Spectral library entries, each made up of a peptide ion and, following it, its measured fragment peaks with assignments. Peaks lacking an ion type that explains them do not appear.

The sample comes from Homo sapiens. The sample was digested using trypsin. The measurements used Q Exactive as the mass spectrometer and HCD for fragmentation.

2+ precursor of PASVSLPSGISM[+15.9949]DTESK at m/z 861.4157
129.102, 1518 "y1-18"
130.086, 676 "y1-17"
141.102, 2756 "a2"
147.113, 885 "y1"
159.112, 504 "internal-SV-28"
169.097, 4809 "b2"
187.108, 817 "internal-SV"
234.145, 1081 "y2"
238.118, 5239 "b3-18"
256.129, 7387 "b3"
274.138, 845 "internal-SVS"
327.202, 3186 "a4"
337.186, 3496 "b4-18"
345.178, 558 "y3-18"
355.198, 2481 "b4"
414.236, 633 "a5"
424.218, 3288 "b5-18"
442.229, 2656 "b5"
464.235, 843 "y4"
527.319, 1781 "a6"
537.303, 2384 "b6-18"
555.315, 663 "b6"
579.263, 903 "y5"
584.262, 561 "y11(2+)"
662.300, 666 "y6-64"
749.330, 1234 "y7-64"
813.329, 1946 "y7"
919.438, 608 "y9-64"
983.432, 785 "y9"
1006.469, 718 "y10-64"
1070.471, 628 "y10"
1103.521, 8290 "y11-64"
1149.505, 1191 "y11-18"
1167.518, 9999 "y11"
1216.608, 781 "y12-64"
1280.609, 909 "y12"
1303.635, 1128 "y13-64"
1367.642, 1632 "y13"
Match probability: 0.99